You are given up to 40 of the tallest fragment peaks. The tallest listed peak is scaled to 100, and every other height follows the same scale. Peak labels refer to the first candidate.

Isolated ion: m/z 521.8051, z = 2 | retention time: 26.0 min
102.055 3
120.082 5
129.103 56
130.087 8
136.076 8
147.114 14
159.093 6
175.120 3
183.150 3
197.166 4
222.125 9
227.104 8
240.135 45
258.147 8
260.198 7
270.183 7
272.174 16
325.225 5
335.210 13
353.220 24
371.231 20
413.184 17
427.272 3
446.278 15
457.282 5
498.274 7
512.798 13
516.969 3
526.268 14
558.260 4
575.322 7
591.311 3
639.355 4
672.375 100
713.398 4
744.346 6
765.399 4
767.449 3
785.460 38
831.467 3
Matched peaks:
a1	102.055
y1-H2O	129.103
y1-NH3	130.087
y1	147.114
imm. W	159.093
PE internal	227.104
b2-H2O	240.135
b2	258.147
y2	260.198
b3-H2O	353.220
b3	371.231
PEW internal	413.184
y3	446.278
y7^2	457.282
prec-H2O^2	512.798
LPEW internal	526.268
y4	575.322
y5	672.375
b6-H2O	765.399
y6-H2O	767.449
y6	785.460
Proposed sequence: EKLPEWLK (0.99)
PTMs: none
Formula: C50H79N11O13
Monoisotopic mass: 1041.5859 Da
Explained intensity: 79%
From protein: Hydrogenase (C3Y92_00580, A0A4P6HFE0)
Position in protein: 10-17
Neutral mass: 1041.596 Da
Stretches of unproven order: none

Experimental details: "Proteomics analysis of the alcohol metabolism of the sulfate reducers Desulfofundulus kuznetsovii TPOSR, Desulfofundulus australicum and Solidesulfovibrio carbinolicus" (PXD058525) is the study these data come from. The sample: material: cells; genotype: wild type; treatment: electron donor: methanol; dose: 20 mM; medium: sulfate basal medium with cobalt and vitamin B12; time: mid-exponential phase. The proteins were cleaved with trypsin. Instrument: Orbitrap Exploris 480 (fragmentation by HCD).